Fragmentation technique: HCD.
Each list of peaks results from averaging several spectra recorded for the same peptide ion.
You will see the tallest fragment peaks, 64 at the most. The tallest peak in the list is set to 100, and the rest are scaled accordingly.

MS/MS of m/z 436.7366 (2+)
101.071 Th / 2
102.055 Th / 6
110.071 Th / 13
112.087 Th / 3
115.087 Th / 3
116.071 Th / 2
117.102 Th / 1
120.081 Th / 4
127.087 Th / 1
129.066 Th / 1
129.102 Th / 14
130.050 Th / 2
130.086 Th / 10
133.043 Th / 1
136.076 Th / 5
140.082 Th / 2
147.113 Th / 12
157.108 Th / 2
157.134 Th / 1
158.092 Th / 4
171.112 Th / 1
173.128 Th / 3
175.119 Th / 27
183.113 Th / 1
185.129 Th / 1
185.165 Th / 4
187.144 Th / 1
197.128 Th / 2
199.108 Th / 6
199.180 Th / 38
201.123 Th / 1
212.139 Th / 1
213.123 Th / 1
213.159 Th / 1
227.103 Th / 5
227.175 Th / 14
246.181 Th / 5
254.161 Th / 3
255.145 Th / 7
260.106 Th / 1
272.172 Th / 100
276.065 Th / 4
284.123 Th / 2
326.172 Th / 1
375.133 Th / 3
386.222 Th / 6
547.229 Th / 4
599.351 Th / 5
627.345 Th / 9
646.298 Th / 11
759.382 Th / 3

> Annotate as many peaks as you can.
112.087 is immonium R-NH3 | 133.043 is immonium C(cam) | 157.108 is y1-H2O+ | 158.092 is y1-NH3+ | 175.119 is y1+ | 185.165 is int IV-CO | 199.180 is a2+ | 213.159 is int IV | 227.175 is b2+ | 254.161 is y2-H2O+ | 255.145 is y2-NH3+ | 260.106 is int VC[Carbamidomethyl] | 272.172 is y2+ | 276.065 is int C[Carbamidomethyl]D | 375.133 is int VC[Carbamidomethyl]D | 547.229 is y4+ | 646.298 is y5+ | 759.382 is y6+

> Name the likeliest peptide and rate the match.
IIVC[Carbamidomethyl]DPR (very strong)

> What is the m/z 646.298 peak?
At m/z 646.298: y5+, corresponding to the last 5 residues (VCDPR), charge 1+.

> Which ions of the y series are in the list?
y1, y2, y4, y5 and y6.

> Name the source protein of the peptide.
Formate dehydrogenase H (fdhF, P07658), residues 198 to 204.

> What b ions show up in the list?
b2.